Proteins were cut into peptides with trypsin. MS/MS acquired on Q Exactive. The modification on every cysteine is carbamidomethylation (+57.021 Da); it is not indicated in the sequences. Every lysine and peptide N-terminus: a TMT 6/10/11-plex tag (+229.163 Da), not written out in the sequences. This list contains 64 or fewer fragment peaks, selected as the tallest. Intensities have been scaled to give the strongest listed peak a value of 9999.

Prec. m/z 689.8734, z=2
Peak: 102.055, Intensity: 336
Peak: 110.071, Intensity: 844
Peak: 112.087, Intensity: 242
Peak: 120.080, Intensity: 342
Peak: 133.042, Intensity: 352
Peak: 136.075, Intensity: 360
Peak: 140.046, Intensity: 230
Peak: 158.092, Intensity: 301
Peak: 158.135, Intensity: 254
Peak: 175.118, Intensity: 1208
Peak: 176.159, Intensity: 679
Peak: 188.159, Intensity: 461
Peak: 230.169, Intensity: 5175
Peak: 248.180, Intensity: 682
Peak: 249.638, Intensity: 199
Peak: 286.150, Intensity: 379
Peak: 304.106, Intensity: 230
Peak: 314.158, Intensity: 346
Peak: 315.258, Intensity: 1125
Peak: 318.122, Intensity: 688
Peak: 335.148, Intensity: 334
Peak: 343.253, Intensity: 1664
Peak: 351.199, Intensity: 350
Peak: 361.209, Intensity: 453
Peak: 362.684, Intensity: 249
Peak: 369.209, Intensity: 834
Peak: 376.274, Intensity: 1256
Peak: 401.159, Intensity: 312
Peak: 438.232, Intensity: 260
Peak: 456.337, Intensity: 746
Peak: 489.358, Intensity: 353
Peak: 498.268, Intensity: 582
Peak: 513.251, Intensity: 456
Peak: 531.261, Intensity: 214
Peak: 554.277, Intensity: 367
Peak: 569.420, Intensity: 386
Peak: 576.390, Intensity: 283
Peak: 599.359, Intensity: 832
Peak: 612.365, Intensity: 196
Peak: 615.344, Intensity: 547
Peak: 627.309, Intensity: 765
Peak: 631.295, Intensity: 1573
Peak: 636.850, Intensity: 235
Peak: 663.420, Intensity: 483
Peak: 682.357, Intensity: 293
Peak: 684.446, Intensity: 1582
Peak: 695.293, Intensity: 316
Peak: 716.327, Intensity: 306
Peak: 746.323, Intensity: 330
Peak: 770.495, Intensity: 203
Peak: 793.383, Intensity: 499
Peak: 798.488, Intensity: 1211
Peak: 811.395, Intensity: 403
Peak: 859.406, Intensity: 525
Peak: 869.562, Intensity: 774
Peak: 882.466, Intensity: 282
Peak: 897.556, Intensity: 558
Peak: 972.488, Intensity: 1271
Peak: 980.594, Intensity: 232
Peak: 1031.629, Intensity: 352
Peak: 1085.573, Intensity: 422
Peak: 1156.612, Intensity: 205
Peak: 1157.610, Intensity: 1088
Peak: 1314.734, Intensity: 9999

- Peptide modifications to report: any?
  Yes, as follows: oxidation on M7.

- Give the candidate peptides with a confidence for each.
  {"ILLDNVM[+15.9949]CR": "99%"}

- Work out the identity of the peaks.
  175.12 → y1
335.15 → y2
695.29 → y5
343.25 → b1
456.34 → b2
569.42 → b3
684.45 → b4
798.49 → b5
897.56 → b6
158.09 → y1-NH3
318.12 → y2-NH3
631.30 → y5-CH4SO
746.32 → y6-CH4SO
859.41 → y7-CH4SO
972.49 → y8-CH4SO
980.59 → b7-CH4SO
315.26 → a1
770.50 → a5
869.56 → a6
112.09 → imm(R-NH3)
133.04 → imm(C(cam))
230.17 → whole tag

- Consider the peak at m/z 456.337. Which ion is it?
  It is b2 at m/z 456.337: the first 2 residues (IL), charge 1+.

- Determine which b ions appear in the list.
  b1, b2, b3, b4, b5 and b6.

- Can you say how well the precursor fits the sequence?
  The calculated m/z comes out at 689.8728, for an error of +0.8 ppm.